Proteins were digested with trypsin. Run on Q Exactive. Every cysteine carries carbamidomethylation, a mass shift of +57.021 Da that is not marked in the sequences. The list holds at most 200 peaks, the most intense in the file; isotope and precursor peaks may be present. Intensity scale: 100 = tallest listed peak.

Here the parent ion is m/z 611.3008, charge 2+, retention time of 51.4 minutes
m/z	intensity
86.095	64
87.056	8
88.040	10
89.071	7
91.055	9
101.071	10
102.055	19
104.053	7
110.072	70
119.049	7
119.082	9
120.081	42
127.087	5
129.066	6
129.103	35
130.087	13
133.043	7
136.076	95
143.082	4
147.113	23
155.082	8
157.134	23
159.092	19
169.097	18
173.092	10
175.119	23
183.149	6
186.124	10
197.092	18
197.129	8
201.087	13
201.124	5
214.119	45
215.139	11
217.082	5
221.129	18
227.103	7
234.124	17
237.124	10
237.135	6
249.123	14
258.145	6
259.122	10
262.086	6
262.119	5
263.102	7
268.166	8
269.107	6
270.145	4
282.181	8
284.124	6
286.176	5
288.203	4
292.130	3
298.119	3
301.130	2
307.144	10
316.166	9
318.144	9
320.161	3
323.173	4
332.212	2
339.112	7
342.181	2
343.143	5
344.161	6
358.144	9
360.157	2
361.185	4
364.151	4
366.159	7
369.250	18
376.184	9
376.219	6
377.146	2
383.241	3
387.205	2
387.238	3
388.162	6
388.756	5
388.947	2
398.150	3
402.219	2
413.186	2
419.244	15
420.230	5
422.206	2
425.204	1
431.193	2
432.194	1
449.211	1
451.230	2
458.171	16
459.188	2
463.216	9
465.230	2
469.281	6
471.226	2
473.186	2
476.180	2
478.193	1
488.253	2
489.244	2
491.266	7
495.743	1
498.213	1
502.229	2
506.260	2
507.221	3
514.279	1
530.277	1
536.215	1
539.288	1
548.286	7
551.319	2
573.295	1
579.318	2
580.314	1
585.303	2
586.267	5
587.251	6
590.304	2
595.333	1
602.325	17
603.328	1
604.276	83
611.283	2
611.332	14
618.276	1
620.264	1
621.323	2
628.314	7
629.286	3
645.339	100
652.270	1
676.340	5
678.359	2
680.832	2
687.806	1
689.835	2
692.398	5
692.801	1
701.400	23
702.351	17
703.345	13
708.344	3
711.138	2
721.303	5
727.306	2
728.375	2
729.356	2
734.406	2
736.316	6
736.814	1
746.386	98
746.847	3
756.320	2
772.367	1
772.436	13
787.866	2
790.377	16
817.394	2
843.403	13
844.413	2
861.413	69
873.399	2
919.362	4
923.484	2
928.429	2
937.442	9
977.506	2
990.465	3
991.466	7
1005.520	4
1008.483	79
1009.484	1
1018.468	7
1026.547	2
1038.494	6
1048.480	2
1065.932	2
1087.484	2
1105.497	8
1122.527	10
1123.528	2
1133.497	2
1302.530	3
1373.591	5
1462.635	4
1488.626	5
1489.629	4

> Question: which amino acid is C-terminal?
Arginine, i.e. R.

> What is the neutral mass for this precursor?
1220.587 Da; that is (m/z − 1.00728) times 2.

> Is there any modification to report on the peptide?
No, there is none to report.

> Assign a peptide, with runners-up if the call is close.
VNFDTPEMLR
Certainty: confident, 99%
Competing matches: none

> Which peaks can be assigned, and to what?
y5 645.339 | y6 746.386 | y8 1008.483 | y7 861.413 | imm. L/I 86.095 | b2 214.119 | imm. F 120.081 | y1 175.119 | imm. E 102.055 | b2-NH3 197.092 | y3 419.244 | y7-H2O 843.403 | y9 1122.527 | imm. D 88.040 | a2 186.124 | int PEM 358.144 | y9-NH3 1105.497 | imm. N 87.056 | y4 548.286 | y5-NH3 628.314 | imm. M 104.053 | b3-NH3 344.161 | y5++ 323.173 | b3 361.185 | int FDT 364.151 | y2 288.203 | y8-H2O 990.465 | b4-NH3 459.188 | y6-H2O 728.375 | y6-NH3 729.356 | int NFD 377.146 | y3-NH3 402.219 | y9 isotope 1123.528 | int PEML 471.226 | y7-H2O++ 422.206 | y7-H2O isotope 844.413 | y4-H2O 530.277 | y8 isotope 1009.484 | y8-H2O++ 495.743 | int NFDT 478.193

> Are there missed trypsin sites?
Zero.